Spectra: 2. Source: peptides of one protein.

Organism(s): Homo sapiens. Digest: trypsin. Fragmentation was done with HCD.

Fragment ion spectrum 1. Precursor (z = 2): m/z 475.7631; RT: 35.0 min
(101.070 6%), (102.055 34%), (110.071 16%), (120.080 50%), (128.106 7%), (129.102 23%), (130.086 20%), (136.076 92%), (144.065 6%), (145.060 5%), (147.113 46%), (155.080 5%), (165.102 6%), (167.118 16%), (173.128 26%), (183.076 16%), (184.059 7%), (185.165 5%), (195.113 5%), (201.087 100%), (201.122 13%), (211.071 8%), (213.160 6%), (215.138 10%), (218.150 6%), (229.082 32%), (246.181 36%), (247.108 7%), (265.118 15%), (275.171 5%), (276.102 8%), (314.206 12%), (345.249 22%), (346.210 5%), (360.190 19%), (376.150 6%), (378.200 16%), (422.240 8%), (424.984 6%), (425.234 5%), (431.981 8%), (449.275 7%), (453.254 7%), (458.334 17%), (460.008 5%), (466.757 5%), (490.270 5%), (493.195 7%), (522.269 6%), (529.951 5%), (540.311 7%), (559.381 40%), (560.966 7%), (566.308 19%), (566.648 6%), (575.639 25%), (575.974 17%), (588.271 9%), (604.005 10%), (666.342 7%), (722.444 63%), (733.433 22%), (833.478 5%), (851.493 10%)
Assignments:
147.11 → y1
246.18 → y2
345.25 → y3
458.33 → y4
559.38 → y5
722.44 → y6
851.49 → y7
229.08 → b2
493.20 → b4
129.10 → y1-H2O
130.09 → y1-NH3
833.48 → y7-H2O
211.07 → b2-H2O
588.27 → b5-H2O
201.09 → a2
466.76 → parent-H2O++
185.17 → internal LV-CO
213.16 → internal LV
215.14 → internal TL
247.11 → internal YT-H2O
265.12 → internal YT
314.21 → internal TLV
360.19 → internal YTL-H2O
378.20 → internal YTL
102.06 → E immonium
136.08 → Y immonium
Sequences that fit:
  (ac)-GEYTLVVK (prob. 0.99)

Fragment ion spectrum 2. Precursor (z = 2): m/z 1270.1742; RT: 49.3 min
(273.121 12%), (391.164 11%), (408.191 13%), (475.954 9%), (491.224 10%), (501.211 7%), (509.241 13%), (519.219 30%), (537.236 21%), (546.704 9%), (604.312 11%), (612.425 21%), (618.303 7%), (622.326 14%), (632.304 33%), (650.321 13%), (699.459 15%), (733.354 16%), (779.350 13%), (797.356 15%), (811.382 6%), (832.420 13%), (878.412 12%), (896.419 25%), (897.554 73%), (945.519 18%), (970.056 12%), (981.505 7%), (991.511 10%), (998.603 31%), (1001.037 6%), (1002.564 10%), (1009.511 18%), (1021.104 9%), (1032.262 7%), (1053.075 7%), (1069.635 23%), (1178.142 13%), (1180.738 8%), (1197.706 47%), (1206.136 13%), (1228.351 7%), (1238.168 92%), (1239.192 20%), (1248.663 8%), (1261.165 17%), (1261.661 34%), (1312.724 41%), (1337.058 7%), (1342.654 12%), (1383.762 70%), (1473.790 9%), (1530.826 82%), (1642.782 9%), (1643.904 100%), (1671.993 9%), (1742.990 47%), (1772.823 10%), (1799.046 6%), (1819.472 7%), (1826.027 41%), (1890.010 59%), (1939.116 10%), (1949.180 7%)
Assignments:
612.43 → y5
699.46 → y6
897.55 → y8
998.60 → y9
1069.64 → y10
1197.71 → y11
1312.72 → y12
1383.76 → y13
1530.83 → y14
1643.90 → y15
1742.99 → y16
1890.01 → y17
945.52 → y17++
1206.14 → y22++
273.12 → b4
537.24 → b6
650.32 → b7
797.36 → b8
896.42 → b9
1009.51 → b10
1342.65 → b13
1642.78 → b16
1826.03 → y17-CH4SO
1939.12 → y18-CH4SO
519.22 → b6-H2O
632.30 → b7-H2O
733.35 → b8-CH4SO
779.35 → b8-H2O
832.42 → b9-CH4SO
878.41 → b9-H2O
991.51 → b10-H2O
509.24 → a6
622.33 → a7
981.51 → a10
1238.17 → parent-CH4SO++
1261.17 → parent-H2O++
1261.66 → parent-NH3++
Sequences that fit:
  GAGSYTIM(ox)VLFADQATPTSPIRVK (prob. 0.90)

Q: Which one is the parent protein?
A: Filamin-A (FLNA, P21333).